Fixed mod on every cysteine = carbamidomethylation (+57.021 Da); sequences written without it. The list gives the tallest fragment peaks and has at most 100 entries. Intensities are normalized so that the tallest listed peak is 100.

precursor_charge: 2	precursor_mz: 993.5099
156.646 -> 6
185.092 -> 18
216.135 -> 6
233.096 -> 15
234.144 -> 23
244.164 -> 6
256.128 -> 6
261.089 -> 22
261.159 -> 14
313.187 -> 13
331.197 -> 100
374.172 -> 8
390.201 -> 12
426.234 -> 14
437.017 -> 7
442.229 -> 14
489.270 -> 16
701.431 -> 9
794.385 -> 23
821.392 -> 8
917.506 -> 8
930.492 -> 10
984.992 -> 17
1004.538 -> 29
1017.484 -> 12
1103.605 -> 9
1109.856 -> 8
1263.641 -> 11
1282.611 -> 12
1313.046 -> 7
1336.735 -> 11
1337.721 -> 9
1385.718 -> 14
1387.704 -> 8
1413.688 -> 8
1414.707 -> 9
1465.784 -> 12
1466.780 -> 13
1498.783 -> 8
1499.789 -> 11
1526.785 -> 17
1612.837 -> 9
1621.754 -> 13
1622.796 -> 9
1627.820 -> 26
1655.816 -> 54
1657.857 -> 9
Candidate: EMLFEGGPRPWILEPSK
Confidence: 0.99
Modified residues: none
Formula: C92H140N22O25S
Matched intensity: 65%
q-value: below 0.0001
Source protein: Nuclear pore membrane glycoprotein 210 (NUP210, Q8TEM1)
Location: 661-677
Species: Homo sapiens
Precursor neutral mass: 1985.005 Da
Residues whose order the peaks leave open: E1-M2, G6-R9, P10-I12, S16-K17
Assigned peaks: y3 at 331.197, b14 at 1655.816, a14 at 1627.820, y2 at 234.144, b2 at 261.089, int. PS at 185.092, precursor-17^2 at 984.992, b13 at 1526.785, a2 at 233.096, y4-18 at 442.229, int. LF at 261.159, y13+i at 1466.780, y3-18 at 313.187, b11-18 at 1282.611, y13 at 1465.784, int. LFE at 390.201, b9 at 1017.484, a13+i at 1499.789, y12 at 1336.735, y14 at 1612.837, b12 at 1413.688, b3 at 374.172, a13 at 1498.783, y2-18 at 216.135

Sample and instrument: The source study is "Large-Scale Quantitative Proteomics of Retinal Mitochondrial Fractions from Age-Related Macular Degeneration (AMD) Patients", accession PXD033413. The sample analysed here came from Homo sapiens. Recorded for this sample: material: retinal pigment epithelium, organelle-enriched fraction; clinical group: no AMD (Minnesota Grading System stage 1). Peptides were generated by digestion with trypsin. Acquired on Orbitrap Fusion Lumos.